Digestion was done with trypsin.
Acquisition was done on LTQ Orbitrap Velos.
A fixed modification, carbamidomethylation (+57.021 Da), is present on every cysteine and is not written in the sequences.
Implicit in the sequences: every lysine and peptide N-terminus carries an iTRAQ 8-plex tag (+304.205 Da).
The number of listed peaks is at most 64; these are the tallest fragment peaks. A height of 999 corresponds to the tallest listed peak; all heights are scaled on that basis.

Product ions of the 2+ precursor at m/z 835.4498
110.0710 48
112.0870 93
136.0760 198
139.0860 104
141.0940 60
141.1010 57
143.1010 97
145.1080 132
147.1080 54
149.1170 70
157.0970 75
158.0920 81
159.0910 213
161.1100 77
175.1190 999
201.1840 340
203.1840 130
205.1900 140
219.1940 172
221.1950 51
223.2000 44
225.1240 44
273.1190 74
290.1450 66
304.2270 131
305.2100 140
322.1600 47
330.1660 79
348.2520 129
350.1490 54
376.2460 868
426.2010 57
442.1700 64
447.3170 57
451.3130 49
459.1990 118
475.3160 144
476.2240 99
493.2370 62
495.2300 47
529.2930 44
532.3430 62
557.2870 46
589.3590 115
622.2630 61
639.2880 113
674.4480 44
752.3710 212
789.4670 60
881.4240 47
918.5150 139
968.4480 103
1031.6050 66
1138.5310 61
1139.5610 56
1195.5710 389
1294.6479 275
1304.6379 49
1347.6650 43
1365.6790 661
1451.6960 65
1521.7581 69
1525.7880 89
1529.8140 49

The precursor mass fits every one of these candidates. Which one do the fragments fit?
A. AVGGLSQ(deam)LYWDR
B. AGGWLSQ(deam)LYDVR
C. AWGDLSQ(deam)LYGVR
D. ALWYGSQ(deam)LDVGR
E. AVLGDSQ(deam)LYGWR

AVGGLSQ(deam)LYWDR, candidate A.

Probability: 99%
Peak labels: y1 = 175.12 | y2 = 290.15 | y3 = 476.22 | y4 = 639.29 | y5 = 752.37 | y6 = 881.42 | y7 = 968.45 | y9 = 1138.53 | y10 = 1195.57 | y11 = 1294.65 | b1 = 376.25 | b2 = 475.32 | b3 = 532.34 | b4 = 589.36 | b6 = 789.47 | b7 = 918.52 | b8 = 1031.61 | y1-NH3 = 158.09 | y2-NH3 = 273.12 | y3-NH3 = 459.20 | y4-NH3 = 622.26 | a1 = 348.25 | a2 = 447.32 | internal VG = 157.10 | internal LSQ(deam) = 330.17 | internal YW = 350.15 | R-NH3 immonium = 112.09 | Y immonium = 136.08 | W immonium = 159.09 | intact tag = 305.21